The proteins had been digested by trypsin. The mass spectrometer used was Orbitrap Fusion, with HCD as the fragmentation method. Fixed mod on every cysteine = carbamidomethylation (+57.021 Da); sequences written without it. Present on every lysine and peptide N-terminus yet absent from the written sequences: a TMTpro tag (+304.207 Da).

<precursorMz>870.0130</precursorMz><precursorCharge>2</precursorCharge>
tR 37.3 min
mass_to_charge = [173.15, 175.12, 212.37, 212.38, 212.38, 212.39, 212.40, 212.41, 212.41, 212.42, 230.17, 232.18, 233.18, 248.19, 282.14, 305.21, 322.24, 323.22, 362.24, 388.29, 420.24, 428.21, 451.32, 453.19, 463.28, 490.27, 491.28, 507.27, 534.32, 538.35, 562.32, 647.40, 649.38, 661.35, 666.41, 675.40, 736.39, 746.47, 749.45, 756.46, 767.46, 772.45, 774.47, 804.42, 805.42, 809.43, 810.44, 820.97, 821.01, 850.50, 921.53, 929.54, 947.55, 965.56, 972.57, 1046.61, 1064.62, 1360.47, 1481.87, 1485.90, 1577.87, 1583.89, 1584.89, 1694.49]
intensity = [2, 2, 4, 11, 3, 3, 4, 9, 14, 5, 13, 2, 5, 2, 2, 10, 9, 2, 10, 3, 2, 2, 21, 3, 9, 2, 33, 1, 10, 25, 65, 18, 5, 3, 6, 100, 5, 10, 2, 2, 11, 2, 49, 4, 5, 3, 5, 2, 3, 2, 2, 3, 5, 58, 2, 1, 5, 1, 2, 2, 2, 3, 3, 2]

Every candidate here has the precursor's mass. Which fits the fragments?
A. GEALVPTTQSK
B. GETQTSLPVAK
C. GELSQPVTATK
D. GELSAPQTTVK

A, which is GEALVPTTQSK. b and y ions with a match: 12 for A, 3 for B, 3 for C and 3 for D.

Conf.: 99%
Matched peaks:
* 305.21 = tag ion
* 362.24 = b1+
* 428.21 = int PTTQ
* 451.32 = y1+
* 463.28 = a2+
* 491.28 = b2+
* 534.32 = a3+
* 538.35 = y2+
* 562.32 = b3+
* 647.40 = a4+
* 649.38 = y3-NH3+
* 666.41 = y3+
* 675.40 = b4+
* 746.47 = a5+
* 749.45 = y4-H2O+
* 756.46 = b5-H2O+
* 767.46 = y4+
* 774.47 = b5+
* 850.50 = y5-H2O+
* 947.55 = y6-H2O+
* 965.56 = y6+
* 972.57 = b7+
* 1046.61 = y7-H2O+
* 1064.62 = y7+